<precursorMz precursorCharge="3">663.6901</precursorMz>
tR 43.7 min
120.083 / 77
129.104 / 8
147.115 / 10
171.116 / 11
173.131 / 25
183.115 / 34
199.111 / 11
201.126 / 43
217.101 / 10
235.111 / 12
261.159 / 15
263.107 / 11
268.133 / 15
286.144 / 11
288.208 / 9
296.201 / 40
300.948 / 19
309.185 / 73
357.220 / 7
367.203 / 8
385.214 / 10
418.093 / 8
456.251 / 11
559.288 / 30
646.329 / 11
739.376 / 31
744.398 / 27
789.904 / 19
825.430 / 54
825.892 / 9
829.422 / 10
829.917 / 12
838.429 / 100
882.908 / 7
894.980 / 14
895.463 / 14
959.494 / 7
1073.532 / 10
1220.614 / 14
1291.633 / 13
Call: VTIPTSVAFNTNPEKENK [very high]
Modifications: none; Theoretical neutral mass: 1988.0215 Da; Error: +13.6 ppm; Explained intensity: 72%; Bond coverage: 11 of 17; From protein: Cell surface protein (CKN69_00670, A0A2R7ZYY7); Residues: 79-96; Organism: Carnobacterium divergens; Order taken from the database: V1-T2, S6-V7, T11-N12, P13-E16
Ions assigned:
120.083 / 77 immonium F
129.104 / 8 y1-H2O
147.115 / 10 y1
171.116 / 11 internal VA
173.131 / 25 a2
183.115 / 34 b2-H2O
199.111 / 11 internal PT
201.126 / 43 b2
217.101 / 10 ?
235.111 / 12 ?
261.159 / 15 y2
263.107 / 11 ?
268.133 / 15 internal PTS-H2O
286.144 / 11 internal PTS
288.208 / 9 ?
296.201 / 40 b3-H2O
300.948 / 19 ?
309.185 / 73 ?
357.220 / 7 ?
367.203 / 8 ?
385.214 / 10 internal PTSV
418.093 / 8 ?
456.251 / 11 internal PTSVA
559.288 / 30 y15+++
646.329 / 11 y11++
739.376 / 31 y13++
744.398 / 27 y6
789.904 / 19 y14++
825.430 / 54 ?
825.892 / 9 ?
829.422 / 10 y15-H2O++
829.917 / 12 y15-NH3++
838.429 / 100 y15++
882.908 / 7 ?
894.980 / 14 y16++
895.463 / 14 ?
959.494 / 7 y8
1073.532 / 10 y9
1220.614 / 14 y10
1291.633 / 13 y11

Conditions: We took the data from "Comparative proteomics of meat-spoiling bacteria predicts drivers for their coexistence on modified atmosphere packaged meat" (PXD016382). Recorded for this sample: material: bacterial cells; medium: meat simulation medium; time: exponential growth phase. The proteins underwent trypsin digestion. MS/MS on Q Exactive HF-X, fragmentation by HCD.